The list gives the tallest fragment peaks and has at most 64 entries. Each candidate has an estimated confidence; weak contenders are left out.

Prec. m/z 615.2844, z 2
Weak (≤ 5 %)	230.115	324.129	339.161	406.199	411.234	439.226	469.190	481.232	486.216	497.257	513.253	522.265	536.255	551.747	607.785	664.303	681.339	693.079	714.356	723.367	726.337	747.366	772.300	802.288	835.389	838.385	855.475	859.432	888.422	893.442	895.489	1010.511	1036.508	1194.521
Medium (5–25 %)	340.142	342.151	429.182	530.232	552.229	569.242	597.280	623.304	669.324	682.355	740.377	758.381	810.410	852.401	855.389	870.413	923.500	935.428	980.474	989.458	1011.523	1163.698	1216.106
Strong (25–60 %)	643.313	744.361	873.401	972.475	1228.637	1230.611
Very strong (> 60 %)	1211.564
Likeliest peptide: QEVETLTSHW
Confidence in the match: high
Mods: none; Calculated mass: 1228.5724 Da; Intensity explained: 35%; Cleavages seen: 7 of 9; Species: Homo sapiens; Residues whose order the peaks leave open: Q1-E2, H9-W10
Interpreted peaks:
230.12 a2
339.16 b3-18
340.14 b3-17
342.15 y2
429.18 y3
439.23 LTSH internal
469.19 b4-17
486.22 b4
530.23 y4
643.31 y5
744.36 y6
855.39 y7-18
870.41 b8-18
873.40 y7
888.42 b8
972.48 y8

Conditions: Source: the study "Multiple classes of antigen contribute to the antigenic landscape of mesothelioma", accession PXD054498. Organism(s): Homo sapiens. Undigested sample; no protease applied. Measurements were performed with Bruker Daltonics timsTOF series as the instrument.